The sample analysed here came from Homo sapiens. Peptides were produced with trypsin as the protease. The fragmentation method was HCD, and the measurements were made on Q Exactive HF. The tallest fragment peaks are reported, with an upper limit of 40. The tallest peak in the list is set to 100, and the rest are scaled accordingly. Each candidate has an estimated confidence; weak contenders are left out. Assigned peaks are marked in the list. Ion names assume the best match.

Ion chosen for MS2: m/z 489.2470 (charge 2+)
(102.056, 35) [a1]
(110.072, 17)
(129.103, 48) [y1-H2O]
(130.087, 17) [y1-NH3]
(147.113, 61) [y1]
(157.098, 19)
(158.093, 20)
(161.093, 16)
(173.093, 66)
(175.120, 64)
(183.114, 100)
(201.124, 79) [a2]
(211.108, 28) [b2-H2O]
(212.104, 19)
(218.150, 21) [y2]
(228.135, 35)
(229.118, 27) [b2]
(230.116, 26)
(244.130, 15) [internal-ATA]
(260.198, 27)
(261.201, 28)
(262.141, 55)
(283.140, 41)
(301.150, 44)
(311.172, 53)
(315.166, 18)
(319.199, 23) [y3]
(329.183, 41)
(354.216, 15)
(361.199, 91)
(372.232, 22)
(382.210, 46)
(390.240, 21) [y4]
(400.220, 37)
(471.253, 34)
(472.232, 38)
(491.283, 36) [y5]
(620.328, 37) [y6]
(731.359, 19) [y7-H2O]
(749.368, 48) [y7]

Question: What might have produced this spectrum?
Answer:
* EVEETATAK - 99%

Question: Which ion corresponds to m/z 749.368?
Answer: m/z: 749.368 | Ion: y7 | Description: the last 7 residues (EETATAK), charge 1+

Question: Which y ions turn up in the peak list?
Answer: y1, y2, y3, y4, y5, y6 and y7.

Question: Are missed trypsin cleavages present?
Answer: No.